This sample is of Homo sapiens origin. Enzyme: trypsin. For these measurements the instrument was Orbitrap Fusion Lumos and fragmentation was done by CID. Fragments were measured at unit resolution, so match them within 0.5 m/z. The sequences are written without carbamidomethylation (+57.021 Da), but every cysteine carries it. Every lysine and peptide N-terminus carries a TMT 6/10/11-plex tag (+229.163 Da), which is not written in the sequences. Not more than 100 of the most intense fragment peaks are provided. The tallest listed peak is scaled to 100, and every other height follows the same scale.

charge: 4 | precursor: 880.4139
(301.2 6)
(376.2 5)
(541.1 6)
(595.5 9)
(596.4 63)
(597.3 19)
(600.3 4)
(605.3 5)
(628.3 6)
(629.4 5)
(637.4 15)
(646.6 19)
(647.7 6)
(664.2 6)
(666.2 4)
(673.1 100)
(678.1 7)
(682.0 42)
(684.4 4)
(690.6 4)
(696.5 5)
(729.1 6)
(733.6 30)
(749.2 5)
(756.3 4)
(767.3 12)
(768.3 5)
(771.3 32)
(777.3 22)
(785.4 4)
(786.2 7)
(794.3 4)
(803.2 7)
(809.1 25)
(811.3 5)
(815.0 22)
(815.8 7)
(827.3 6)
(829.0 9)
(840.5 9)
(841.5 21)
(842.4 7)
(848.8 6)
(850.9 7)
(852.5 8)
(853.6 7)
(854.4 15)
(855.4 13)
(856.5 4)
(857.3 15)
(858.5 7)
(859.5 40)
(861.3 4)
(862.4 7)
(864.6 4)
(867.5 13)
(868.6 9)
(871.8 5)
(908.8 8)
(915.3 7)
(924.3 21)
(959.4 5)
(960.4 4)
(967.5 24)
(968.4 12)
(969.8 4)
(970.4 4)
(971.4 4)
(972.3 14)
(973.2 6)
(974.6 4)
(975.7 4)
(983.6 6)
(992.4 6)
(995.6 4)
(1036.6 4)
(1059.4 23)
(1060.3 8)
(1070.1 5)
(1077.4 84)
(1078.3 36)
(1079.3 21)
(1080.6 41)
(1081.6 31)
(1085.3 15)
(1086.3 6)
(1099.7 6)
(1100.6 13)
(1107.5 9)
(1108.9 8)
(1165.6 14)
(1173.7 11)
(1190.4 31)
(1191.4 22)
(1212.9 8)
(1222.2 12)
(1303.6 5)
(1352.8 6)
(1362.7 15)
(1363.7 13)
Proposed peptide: APPTPPPSTDTAPQPDSSLEILPEEEDEGADS
How sure: 90%
Lower-ranked matches: none
Formula: C147[13C]4H233N34[15N]O61; Monoisotopic mass: 3517.6311 Da; Error: -1.3 ppm; Explained intensity: 34%; Protein match: TBC1 domain family member 17 (TBC1D17, Q9HA65); Precursor neutral mass: 3517.626 Da; Residues whose order the peaks leave open: P2-T4, P5-S8, T9-T11, P13-E20, P23-S32
Matched peaks:
301.2 → b1
596.4 → b4
597.3 → b4 13C
646.6 → b11++
682.0 → b12++
859.5 → a7
974.6 → b8
1059.4 → y10-H2O
1060.3 → y10-H2O 13C
1077.4 → y10
1078.3 → y10 13C
1165.6 → b21++
1190.4 → y11
1191.4 → y11 13C
1212.9 → b22-H2O++
1303.6 → y12
1362.7 → b12
1363.7 → b12 13C